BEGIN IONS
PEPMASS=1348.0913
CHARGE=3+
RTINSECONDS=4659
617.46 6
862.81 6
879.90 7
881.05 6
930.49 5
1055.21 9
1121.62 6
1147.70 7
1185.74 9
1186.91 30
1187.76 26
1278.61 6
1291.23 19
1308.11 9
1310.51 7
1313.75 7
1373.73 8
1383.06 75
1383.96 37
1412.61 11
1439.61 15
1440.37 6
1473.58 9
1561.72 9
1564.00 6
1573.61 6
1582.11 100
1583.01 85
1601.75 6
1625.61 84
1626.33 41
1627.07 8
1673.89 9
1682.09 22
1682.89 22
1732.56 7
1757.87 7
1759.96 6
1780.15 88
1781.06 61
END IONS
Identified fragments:
| m/z | ion |
|---|---|
| 1561.72 | y13 |
| 1757.87 | y15 +PV |
| 1185.74 | y21++ |
| 1383.06 | y25++ |
| 1439.61 | y26++ +L |
| 1582.11 | y29++ +PTS |
| 1055.21 | y29+++ |
| 1625.61 | y30++ +S |
| 1682.09 | y31++ +L |
| 1121.62 | y31+++ |
| 1780.15 | y33++ +PV |
| 1186.91 | y33+++ |
| 1310.51 | y37+++ |
| 1278.61 | b13 |
| 617.46 | y5-NH3 |
| 1373.73 | y25-H2O++ |
| 1147.70 | b12-H2O |
Candidate sequences: {"LGSLLPVLSPTSLPSPLPATLETPVPAFLKNQEFLQAR": "strong"}
Modifications: none; Precursor error: -0.8 ppm; Bond coverage: 10 of 37; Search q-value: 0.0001; Protein match: Nestin (NES, P48681); Position in protein: 344-381; Species: Homo sapiens; Measured neutral mass: 4041.252 Da; Order not fixed by the main ion series: G2-L5, P6-V7, P10-S12, P14-L17, P18-T23, P24-V25, P26-R38

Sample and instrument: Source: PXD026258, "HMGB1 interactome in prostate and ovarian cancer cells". Sample organism: Homo sapiens. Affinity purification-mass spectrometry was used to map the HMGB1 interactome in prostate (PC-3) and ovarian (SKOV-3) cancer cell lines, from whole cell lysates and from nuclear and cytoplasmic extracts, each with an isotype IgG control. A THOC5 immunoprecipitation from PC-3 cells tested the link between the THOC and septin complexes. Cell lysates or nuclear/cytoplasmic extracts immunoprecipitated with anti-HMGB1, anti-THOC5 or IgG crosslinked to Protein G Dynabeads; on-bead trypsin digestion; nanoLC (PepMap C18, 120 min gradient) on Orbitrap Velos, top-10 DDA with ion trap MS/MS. Recorded for this sample: material: cancer cells. Enzyme: trypsin. Instrument: LTQ Orbitrap Velos, CID. Fragment masses are of low resolution, good to about 0.5 m/z.